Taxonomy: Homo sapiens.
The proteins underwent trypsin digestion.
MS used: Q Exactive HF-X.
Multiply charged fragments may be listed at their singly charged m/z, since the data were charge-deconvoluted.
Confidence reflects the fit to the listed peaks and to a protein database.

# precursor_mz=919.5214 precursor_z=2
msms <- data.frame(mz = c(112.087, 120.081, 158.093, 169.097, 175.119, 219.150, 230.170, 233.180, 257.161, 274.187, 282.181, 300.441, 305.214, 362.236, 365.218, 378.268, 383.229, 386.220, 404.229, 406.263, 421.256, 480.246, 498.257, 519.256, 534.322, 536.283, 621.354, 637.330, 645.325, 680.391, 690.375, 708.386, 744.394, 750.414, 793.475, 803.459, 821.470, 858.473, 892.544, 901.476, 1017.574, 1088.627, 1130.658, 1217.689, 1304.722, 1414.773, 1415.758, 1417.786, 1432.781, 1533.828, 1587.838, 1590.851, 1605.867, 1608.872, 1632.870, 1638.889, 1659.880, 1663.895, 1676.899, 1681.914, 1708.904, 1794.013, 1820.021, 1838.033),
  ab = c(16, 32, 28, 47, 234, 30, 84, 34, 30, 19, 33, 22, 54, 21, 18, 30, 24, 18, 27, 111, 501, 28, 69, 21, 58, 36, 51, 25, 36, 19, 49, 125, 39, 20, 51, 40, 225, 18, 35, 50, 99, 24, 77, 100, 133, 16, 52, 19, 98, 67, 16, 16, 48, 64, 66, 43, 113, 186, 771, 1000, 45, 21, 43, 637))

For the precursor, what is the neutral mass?
Applying (m/z − 1.00728) × 2 yields 1837.028 Da.

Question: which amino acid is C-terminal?
The residue is arginine (R).

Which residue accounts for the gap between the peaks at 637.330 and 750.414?
The separation is 113.084, consistent with leucine or isoleucine (L/I) at residue mass 113.084.

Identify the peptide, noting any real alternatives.
[+304.2071]-TQSSLVPALTDFVR (99%)

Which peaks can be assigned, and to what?
* 175.119 = y1
* 274.187 = y2
* 421.256 = y3
* 536.283 = y4
* 637.330 = y5
* 750.414 = y6
* 1130.658 = y10
* 1217.689 = y11
* 1304.722 = y12
* 1432.781 = y13
* 406.263 = b1
* 534.322 = b2
* 621.354 = b3
* 708.386 = b4
* 821.470 = b5
* 1088.627 = b8
* 1417.786 = b11
* 158.093 = y1-NH3
* 257.161 = y2-NH3
* 404.229 = y3-NH3
* 519.256 = y4-NH3
* 901.476 = y8-NH3
* 1414.773 = y13-H2O
* 1415.758 = y13-NH3
* 690.375 = b4-H2O
* 803.459 = b5-H2O
* 378.268 = a1
* 680.391 = a4
* 793.475 = a5
* 1838.033 = prec
* 169.097 = internal PA
* 282.181 = internal PAL
* 383.229 = internal PALT
* 498.257 = internal PALTD
* 645.325 = internal PALTDF
* 112.087 = immonium R-NH3
* 120.081 = immonium F
* 305.214 = whole tag

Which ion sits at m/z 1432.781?
That peak, m/z 1432.781, is y13: the last 13 residues (QSSLVPALTDFVR), charge 1+.

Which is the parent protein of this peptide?
Protein CutA (CUTA, O60888), residues 125 to 138.